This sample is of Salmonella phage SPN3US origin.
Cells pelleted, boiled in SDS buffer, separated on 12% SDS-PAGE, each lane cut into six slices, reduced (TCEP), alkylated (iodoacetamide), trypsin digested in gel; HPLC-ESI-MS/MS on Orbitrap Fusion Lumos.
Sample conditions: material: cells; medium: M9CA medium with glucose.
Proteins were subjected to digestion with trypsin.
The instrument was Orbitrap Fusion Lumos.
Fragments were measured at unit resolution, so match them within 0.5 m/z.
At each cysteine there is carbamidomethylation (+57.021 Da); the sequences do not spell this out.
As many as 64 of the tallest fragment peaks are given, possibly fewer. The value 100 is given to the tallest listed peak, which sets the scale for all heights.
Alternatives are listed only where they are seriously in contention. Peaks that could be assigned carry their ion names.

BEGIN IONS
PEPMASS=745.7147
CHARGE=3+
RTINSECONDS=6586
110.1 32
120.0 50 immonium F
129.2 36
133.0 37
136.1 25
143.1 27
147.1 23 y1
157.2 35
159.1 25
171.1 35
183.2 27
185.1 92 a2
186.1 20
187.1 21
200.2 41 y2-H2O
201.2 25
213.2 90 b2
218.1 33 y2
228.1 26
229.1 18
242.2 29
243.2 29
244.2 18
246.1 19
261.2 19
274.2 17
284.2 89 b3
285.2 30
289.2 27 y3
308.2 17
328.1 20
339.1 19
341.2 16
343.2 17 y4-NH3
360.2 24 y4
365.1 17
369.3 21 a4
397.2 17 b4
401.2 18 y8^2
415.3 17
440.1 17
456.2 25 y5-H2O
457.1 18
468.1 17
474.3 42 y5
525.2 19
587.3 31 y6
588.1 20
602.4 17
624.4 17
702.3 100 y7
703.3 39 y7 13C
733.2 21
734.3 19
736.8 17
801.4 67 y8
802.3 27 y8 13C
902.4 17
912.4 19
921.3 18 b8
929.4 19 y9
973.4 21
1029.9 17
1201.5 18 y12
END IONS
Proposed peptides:
1) LVAIGCFCIGTNQVDLNAAAK: 0.99
Theoretical neutral mass: 2234.1188 Da
Matched intensity: 50%
Cleavages seen: 14 of 20
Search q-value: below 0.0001